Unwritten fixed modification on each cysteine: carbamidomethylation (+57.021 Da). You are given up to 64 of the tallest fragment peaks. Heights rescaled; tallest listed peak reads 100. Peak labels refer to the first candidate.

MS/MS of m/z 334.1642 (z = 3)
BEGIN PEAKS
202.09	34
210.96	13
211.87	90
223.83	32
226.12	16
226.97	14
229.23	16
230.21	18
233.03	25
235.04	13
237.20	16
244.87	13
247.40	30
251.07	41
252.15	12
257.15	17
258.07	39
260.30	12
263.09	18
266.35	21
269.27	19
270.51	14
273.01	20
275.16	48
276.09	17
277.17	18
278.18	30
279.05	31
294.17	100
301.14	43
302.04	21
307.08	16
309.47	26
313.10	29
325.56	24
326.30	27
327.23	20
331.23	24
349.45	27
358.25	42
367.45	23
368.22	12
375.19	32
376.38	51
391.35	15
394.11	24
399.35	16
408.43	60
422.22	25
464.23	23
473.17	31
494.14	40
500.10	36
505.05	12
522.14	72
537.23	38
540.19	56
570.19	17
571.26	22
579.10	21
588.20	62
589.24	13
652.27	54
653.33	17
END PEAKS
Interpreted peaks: 275.16 is y(2)+, 422.22 is y(3)+, 537.23 is y(4)+, 269.27 is y(4)++, 652.27 is y(5)+, 408.43 is y(6)++, 464.23 is b(4)+, 579.10 is b(5)+, 653.33 is y(5)+ isotope
Peptide: GKYDDM(+15.99)KK
Estimated confidence: 98%
Modified residues: oxidation on M6
Theoretical neutral mass: 999.4695 Da
Share of listed intensity explained: 16%
Backbone bonds with an ion: 5 of 7
Taxon: Bacillus subtilis
Residues whose order the peaks leave open: G1-K2

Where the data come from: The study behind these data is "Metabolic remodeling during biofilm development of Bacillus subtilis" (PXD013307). The sample comes from Bacillus subtilis subsp. subtilis NCIB 3610 = ATCC 6051 = DSM 10. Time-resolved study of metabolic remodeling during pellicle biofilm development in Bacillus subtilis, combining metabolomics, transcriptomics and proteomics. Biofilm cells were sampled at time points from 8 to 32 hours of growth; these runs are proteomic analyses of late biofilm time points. Conditions of this sample: strain: NCIB 3610; material: pellicle biofilm cells; time: 28 h. The protein sample was treated with trypsin for digestion. The fragments were produced by HCD. Fragment masses are of low resolution, good to about 0.5 m/z.